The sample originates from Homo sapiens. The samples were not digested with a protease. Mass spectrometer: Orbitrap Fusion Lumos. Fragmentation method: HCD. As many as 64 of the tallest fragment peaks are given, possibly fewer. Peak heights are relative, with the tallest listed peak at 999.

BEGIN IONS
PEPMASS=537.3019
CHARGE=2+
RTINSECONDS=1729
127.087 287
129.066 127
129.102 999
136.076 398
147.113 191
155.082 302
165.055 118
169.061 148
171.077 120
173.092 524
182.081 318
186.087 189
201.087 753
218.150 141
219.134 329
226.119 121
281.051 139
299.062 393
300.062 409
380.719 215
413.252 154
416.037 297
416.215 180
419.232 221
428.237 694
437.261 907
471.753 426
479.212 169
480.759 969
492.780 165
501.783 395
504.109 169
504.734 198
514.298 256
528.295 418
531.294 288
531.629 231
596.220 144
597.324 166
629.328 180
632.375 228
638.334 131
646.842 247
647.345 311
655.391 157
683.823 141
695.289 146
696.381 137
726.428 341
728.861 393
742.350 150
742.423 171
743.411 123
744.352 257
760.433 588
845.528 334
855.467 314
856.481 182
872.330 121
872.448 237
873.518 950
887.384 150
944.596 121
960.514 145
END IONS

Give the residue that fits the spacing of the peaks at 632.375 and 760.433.
The gap is 128.058, which matches glutamine (Q), residue mass 128.059.

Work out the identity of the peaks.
{"y2 +SL": 219.134, "y5 +RKE": 632.375, "y6 +Q": 760.433, "y6++": 380.719, "y7 +L": 873.518, "y7++": 437.261, "y8++ +E": 501.783, "b2 +AE": 201.087, "b6": 726.428, "b7 +E": 855.467, "b7++": 428.237, "b8++ +S": 471.753, "y6-H2O": 742.423, "y6-NH3": 743.411, "y7-NH3": 856.481, "y8-H2O++": 492.780, "b7-H2O++": 419.232, "a2": 173.092, "parent-H2O++": 528.295}

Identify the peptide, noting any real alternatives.
1) AELQRKESL, probability 0.99

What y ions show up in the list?
y2, y5, y6, y7 and y8.

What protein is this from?
Pleckstrin homology domain-containing family M member 1 (PLEKHM1, Q9Y4G2), residues 212 to 220.